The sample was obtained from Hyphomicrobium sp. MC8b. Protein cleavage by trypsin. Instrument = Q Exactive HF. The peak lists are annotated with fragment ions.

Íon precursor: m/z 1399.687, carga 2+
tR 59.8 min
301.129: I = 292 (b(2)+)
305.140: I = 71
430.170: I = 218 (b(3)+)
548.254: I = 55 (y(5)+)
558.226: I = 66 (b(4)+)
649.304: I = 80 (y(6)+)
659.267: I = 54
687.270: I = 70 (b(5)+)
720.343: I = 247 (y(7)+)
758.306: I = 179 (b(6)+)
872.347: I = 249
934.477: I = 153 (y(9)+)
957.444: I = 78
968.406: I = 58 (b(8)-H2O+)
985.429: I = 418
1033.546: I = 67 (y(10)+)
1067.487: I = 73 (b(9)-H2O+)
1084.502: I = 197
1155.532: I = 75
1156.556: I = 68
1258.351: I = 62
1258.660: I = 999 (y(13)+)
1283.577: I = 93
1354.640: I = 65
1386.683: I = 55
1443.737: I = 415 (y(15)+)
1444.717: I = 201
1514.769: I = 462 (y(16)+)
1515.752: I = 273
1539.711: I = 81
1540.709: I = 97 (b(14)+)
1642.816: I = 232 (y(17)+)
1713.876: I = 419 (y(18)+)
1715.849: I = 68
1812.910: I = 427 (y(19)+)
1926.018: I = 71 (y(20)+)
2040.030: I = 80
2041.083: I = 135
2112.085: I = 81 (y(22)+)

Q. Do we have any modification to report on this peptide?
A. Yes. Modification entry: formylation on S7.

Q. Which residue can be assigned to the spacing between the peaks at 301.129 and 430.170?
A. For a gap of 129.041, the match is glutamate (E), with residue mass 129.043.

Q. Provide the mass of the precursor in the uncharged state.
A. The m/z less the proton mass (1.00728), all multiplied by 2, is 2797.359 Da.

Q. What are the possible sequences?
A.
1. YHEQEAS[+27.9949]IVAQAGQPGAVTIATNMAGR | fairly confident

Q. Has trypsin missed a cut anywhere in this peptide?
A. Missed cleavages: none.